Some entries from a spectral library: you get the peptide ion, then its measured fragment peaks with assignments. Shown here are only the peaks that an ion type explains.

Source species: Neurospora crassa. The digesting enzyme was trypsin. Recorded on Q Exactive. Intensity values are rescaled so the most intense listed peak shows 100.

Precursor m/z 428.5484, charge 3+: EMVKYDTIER
101.108/13 [imm(K)] 102.056/32 [a1] 136.076/89 [imm(Y)] 175.119/100 [y1] 287.135/22 [y2-NH3] 304.162/90 [y2] 417.245/43 [y3] 518.295/52 [y4]
615.303/15 [y5-H2O] 633.314/38 [y5] 778.368/22 [y6-H2O] 796.380/49 [y6]
Assignment confidence: high, 99%

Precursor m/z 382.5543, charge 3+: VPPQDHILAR
101.072/27 [imm(Q)] 110.072/100 [imm(H)] 158.093/12 [y1-NH3] 169.134/33 [a2] 175.119/62 [y1] 197.129/59 [b2] 359.241/22 [y3] 417.734/11 [y7-H2O^2]
472.327/32 [y4] 475.265/55 [y8^2] 609.382/37 [y5] 852.471/12 [y7]
Assignment confidence: high, 99%

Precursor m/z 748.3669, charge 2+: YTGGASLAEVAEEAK
129.103/18 [y1-H2O] 136.076/100 [imm(Y)] 147.113/13 [y1] 159.077/10 [internal-TG] 186.087/7 [internal-GGA] 201.087/15 [internal-AE] 201.123/7 [y2-NH3] 216.098/22 [internal-TGG]
218.150/18 [y2] 237.124/62 [a2] 247.108/16 [b2-H2O] 265.118/20 [b2] 287.135/13 [internal-TGGA] 300.156/11 [internal-AEV] 304.129/8 [b3-H2O] 329.182/15 [y3-H2O]
330.129/10 [internal-AEE] 347.193/11 [y3] 476.235/13 [y4] 547.273/31 [y5] 646.342/24 [y6] 775.385/24 [y7] 846.422/36 [y8] 959.511/13 [y9]
1046.532/17 [y10] 1231.615/14 [y13]
Assignment confidence: high, 99%

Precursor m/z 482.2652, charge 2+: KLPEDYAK
102.056/4 [imm(E)] 129.103/100 [y1-H2O] 130.087/24 [y1-NH3] 136.076/9 [imm(Y)] 147.113/20 [y1] 218.151/8 [y2] 224.176/6 [b2-H2O] 242.187/4 [b2]
342.130/18 [internal-PED] 361.671/4 [y6^2] 381.216/9 [y3] 496.241/7 [y4] 505.193/6 [internal-PEDY] 625.279/4 [y5] 722.336/24 [y6]
Assignment confidence: fairly high, 90%